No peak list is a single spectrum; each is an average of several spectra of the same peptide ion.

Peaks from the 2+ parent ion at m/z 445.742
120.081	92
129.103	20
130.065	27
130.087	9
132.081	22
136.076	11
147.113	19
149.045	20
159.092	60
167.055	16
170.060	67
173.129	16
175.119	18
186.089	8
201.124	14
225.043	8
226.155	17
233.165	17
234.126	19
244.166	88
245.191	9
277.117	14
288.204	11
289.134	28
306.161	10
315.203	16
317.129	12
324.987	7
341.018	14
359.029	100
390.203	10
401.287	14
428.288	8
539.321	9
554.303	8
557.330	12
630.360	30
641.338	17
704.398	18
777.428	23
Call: WFELAPK (prob. 99%)
Elemental formula: C45H63N9O10
Monoisotopic mass: 889.4698 Da
Share of listed intensity explained: 42%
Bond coverage: 6 of 6
Species: Escherichia coli
Ions assigned:
120.081: imm F
129.103: y_1-H2O
130.087: y_1-NH3
147.113: y_1
159.092: imm W
226.155: y_2-H2O
244.166: y_2
306.161: a_2
315.203: y_3
390.203: int FEL
428.288: y_4
539.321: y_5-H2O
557.330: y_5
704.398: y_6

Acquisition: Species of origin: Escherichia coli. The method of fragmentation was HCD.